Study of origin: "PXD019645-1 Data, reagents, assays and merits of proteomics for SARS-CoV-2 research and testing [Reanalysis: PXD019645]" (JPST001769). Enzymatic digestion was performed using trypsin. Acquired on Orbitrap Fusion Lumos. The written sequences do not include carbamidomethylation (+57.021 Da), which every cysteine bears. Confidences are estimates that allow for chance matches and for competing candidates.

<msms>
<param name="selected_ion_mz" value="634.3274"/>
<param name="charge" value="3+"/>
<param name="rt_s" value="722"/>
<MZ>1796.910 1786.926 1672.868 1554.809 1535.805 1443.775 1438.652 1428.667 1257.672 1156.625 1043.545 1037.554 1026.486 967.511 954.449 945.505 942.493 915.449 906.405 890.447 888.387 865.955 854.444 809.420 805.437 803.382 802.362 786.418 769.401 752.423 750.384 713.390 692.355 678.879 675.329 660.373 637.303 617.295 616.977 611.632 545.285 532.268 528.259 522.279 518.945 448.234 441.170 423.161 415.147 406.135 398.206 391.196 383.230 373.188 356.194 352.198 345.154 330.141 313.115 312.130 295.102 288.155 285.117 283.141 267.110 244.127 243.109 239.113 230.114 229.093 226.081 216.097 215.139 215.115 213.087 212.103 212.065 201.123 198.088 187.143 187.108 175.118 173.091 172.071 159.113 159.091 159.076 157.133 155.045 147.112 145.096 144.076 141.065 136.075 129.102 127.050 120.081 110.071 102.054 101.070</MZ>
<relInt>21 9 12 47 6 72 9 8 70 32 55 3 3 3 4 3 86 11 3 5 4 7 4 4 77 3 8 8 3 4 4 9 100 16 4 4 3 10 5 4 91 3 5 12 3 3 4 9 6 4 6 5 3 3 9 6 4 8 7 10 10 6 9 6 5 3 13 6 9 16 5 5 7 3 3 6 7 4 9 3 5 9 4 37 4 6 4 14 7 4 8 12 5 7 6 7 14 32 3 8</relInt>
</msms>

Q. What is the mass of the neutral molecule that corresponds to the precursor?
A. 1899.960 Da, obtained as 3 × (m/z − 1.00728).

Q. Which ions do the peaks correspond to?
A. 175.118 y1, 448.234 y3, 545.285 y4, 692.355 y5, 805.437 y6, 942.493 y7, 1043.545 y8, 522.279 y8^2+, 1156.625 y9, 1257.672 y10, 678.879 y11^2+, 1443.775 y12, 786.418 y13^2+, 1672.868 y14, 1786.926 y16, 172.071 b2, 229.093 b3, 330.141 b4, 528.259 y4-NH3, 675.329 y5-NH3, 713.390 y12-H2O^2+, 1554.809 y13-NH3, 155.045 b2-NH3, 212.065 b3-NH3, 312.130 b4-H2O, 313.115 b4-NH3, 441.170 b5-NH3, 144.076 a2, 141.065 internal GT-H2O, 159.076 internal GT, 159.113 internal SV-CO, 187.108 internal SV, 187.143 internal TL-CO, 198.088 internal QS-H2O, 201.123 internal VT, 212.103 internal TQ-H2O, 215.139 internal TL, 216.097 internal QS, 230.114 internal TQ, 239.113 internal TH, 288.155 internal SVT, 352.198 internal LTH, 101.070 imm Q, 110.071 imm H, 120.081 imm F

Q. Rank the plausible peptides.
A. NGGTQSVTLTHLFPLCR
ID confidence: confident, 99%

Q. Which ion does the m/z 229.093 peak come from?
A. The peak at m/z 229.093 belongs to b3, i.e. the first 3 residues (NGG), charge 1+.

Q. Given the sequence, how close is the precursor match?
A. The theoretical m/z is 634.3281, which gives an error of -1.1 ppm.

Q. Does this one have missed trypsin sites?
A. No missed cleavages.